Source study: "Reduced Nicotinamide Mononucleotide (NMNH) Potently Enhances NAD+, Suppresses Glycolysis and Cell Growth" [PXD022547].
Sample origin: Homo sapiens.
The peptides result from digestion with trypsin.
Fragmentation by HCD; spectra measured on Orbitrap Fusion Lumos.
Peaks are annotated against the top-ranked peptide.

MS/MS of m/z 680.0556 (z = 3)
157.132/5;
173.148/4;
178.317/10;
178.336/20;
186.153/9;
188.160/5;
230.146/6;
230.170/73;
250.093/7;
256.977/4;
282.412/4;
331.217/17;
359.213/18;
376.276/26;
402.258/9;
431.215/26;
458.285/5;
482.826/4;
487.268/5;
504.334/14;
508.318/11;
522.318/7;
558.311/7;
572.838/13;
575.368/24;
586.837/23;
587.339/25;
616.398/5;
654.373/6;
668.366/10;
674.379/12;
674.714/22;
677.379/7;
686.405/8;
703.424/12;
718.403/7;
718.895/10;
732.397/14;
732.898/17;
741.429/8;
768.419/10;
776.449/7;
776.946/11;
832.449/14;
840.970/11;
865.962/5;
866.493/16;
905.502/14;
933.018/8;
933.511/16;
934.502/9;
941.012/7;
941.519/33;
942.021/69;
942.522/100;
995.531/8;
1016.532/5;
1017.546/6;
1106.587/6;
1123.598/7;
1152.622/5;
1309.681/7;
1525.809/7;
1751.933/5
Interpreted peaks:
376.28	y1 +K[+229.1629]
504.33	y2 +Q
575.37	y3 +A
703.42	y4 +Q
866.49	y5 +Y
995.53	y6 +E
1123.60	y7 +Q
776.45	y9++ +AK[+229.1629]
359.21	b1 +[+229.1629]-E
487.27	b2 +Q
558.31	b3 +A
458.29	b4++ +K[+229.1629]
522.32	b5++ +Q
586.84	b6++ +E
668.37	b7++ +Y
732.40	b8++ +Q
686.41	y4-NH3
1106.59	y7-NH3
331.22	a1
674.38	precursor-NH3+++
230.17	tag ion
587.34	b6++ isotope
674.71	precursor-NH3+++ isotope
732.90	b8++ isotope
776.95	y9++ isotope
Putative IDs:
- [+229.1629]-EQAK[+229.1629]QEYQAQK[+229.1629] - confident
PTMs: a TMT 6/10/11-plex tag on the N-terminus, a TMT 6/10/11-plex tag on K4 and a TMT 6/10/11-plex tag on K11 | Formula: C81[13C]12H151N20[15N]3O27 | Monoisotopic mass: 2037.1463 Da | Explained intensity: 44% | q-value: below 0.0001 | Protein: Small ribosomal subunit protein mS27 (MRPS27, Q92552) | Residues: 398-408 | Measured neutral mass: 2037.145 Da | Residues the ladder does not order: none